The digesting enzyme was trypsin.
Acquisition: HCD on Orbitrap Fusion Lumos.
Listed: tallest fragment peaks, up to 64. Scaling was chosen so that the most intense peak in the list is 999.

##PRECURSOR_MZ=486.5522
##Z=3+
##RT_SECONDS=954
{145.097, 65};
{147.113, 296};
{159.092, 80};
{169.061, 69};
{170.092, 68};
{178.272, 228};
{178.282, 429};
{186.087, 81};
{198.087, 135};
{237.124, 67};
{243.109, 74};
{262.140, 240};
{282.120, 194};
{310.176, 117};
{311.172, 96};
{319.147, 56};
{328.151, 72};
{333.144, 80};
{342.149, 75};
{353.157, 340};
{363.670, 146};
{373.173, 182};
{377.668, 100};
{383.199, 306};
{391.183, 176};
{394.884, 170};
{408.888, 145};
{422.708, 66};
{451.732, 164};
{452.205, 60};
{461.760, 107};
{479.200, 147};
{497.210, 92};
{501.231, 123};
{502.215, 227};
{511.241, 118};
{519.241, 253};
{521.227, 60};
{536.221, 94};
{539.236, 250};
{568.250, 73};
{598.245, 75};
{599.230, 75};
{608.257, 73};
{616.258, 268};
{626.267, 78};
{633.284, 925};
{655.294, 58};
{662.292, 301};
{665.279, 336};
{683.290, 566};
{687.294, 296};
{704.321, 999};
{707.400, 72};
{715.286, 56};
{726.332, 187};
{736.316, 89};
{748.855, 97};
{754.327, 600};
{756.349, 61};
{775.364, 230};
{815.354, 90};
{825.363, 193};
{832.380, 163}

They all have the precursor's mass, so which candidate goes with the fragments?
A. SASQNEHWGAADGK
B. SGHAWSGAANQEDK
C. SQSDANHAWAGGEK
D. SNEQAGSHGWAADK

Selected: B, SGHAWSGAANQEDK.

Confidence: near certain, 99%
Peak annotations:
y1	147.113
imm. W	159.092
int. AN	186.087
int. NQ	243.109
y2	262.140
b3	282.120
b7-H2O++	333.144
b7++	342.149
b4	353.157
y3-H2O	373.173
b8++	377.668
y3	391.183
int. GHAW	452.205
y4-H2O	501.231
y4-NH3	502.215
a5	511.241
y4	519.241
b5-H2O	521.227
b5	539.236
b6-H2O	608.257
y5-NH3	616.258
b6	626.267
y5	633.284
a7	655.294
b7-H2O	665.279
b7	683.290
y6-NH3	687.294
y6	704.321
a8	726.332
b8-H2O	736.316
b8	754.327
y7	775.364
y8-NH3	815.354
b9	825.363
y8	832.380